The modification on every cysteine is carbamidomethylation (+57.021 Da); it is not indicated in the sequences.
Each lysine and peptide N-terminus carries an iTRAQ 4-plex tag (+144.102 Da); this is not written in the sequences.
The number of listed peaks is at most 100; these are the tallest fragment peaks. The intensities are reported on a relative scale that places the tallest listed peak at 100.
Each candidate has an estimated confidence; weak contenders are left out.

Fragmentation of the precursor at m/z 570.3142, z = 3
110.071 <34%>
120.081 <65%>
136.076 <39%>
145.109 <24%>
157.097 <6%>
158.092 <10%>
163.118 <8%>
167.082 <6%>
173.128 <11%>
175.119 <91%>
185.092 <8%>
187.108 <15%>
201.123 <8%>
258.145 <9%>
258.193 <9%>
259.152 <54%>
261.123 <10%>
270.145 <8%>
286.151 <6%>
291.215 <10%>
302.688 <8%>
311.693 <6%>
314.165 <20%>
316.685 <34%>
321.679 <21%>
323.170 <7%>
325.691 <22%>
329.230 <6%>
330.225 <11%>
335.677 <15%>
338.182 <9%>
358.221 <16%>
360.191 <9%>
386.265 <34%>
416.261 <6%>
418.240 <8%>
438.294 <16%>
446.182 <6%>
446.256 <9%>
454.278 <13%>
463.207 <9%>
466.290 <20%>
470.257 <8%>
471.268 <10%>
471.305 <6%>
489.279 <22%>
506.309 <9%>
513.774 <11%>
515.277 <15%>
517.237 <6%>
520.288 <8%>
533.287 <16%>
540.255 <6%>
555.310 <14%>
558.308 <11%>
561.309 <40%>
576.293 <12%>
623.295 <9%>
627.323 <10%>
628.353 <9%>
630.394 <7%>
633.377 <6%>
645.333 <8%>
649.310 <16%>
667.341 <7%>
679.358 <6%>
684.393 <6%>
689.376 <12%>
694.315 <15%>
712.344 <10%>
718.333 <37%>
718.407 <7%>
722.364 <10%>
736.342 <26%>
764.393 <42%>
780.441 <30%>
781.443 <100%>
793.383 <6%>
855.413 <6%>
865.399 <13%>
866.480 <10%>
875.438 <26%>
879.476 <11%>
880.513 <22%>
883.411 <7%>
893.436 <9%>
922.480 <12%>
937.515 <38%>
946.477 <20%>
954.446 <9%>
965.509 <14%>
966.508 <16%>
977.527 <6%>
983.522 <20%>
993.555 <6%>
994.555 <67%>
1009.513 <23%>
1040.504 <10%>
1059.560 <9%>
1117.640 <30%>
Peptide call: LAHPSLAGELLCQR - very high
Elemental formula: C71[13C]3H125N22[15N]O21S; Monoisotopic mass: 1707.9212 Da; Bonds covered: 10 of 13; Protein: Epididymis-specific alpha-mannosidase (Man2b2, O54782); Position in protein: 696-709; Order not fixed by the main ion series: P4-S5, G8-E9, C12-Q13
Fragment annotation:
110.071,H immonium
145.109,tag ion
158.092,y1-NH3
175.119,y1
258.193,b1
286.151,y2-NH3
316.685,b5-H2O++
325.691,b5++
329.230,b2
438.294,a3
446.182,y3-NH3
463.207,y3
466.290,b3
576.293,y4
689.376,y5
875.438,y7
946.477,y8
1059.560,y9

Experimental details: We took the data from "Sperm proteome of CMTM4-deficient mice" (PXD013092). The biological material was derived from Mus musculus. Sample conditions: material: sperm; itraq mix: Cmtm4 knockout and wild type. Protease: trypsin. Which instrument? Q Exactive.